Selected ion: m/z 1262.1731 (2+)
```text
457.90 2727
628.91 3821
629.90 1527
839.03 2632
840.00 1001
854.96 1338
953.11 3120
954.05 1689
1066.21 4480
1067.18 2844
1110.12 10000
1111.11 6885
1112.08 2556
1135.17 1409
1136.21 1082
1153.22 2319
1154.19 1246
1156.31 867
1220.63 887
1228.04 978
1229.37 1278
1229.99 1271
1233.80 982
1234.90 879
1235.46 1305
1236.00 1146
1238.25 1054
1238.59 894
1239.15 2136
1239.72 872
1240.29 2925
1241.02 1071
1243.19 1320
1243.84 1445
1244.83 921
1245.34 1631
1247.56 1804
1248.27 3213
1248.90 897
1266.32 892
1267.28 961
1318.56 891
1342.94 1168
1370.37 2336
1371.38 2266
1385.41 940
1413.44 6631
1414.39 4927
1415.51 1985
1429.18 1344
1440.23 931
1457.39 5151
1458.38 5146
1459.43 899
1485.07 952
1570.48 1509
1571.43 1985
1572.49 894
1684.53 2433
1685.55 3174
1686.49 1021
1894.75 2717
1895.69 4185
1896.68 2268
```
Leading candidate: (+229.16)-LDGNPINLSLFPSAYFC(+57.02)LPR, strong, 90%
Monoisotopic mass: 2522.3195 Da
Error: +4.8 ppm
Share of listed intensity explained: 61%
Protein match: Opticin (OPTC, Q9UBM4)
Protein positions: 306-325
Protein's organism: Homo sapiens
Stretches of unproven order: L1-D2, G3-N4, P5-I6, P12-A14, Y15-R20
Fragment annotation:
- 854.96: y6
- 1110.12: y9 +PSA
- 1370.37: y11 +LF
- 1457.39: y12 +S
- 1570.48: y13 +L
- 1684.53: y14 +N
- 1894.75: y16 +PI
- 457.90: b2 +(+229.16)-LD
- 839.03: b6
- 953.11: b7 +N
- 1066.21: b8 +L
- 1153.22: b9 +S
- 1266.32: b10 +L
- 1413.44: b11 +F
- 1135.17: b9-H2O
- 1248.27: b10-H2O
- 1385.41: a11
- 628.91: b4 or y10²⁺
- 840.00: b6 iso1
- 954.05: b7 iso1
- 1067.18: b8 iso1
- 1111.11: y9 iso1
- 1154.19: b9 iso1
- 1371.38: y11 iso1
- 1414.39: b11 iso1
- 1458.38: y12 iso1

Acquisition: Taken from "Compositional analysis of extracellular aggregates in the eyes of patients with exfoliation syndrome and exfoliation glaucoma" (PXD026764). Source organism: Homo sapiens. The sample: material: lens capsule; fraction: 40% acetonitrile elution step. Protease: trypsin. These are CID spectra acquired on Orbitrap Fusion. Low-resolution MS/MS; allow 0.5 m/z on fragment masses.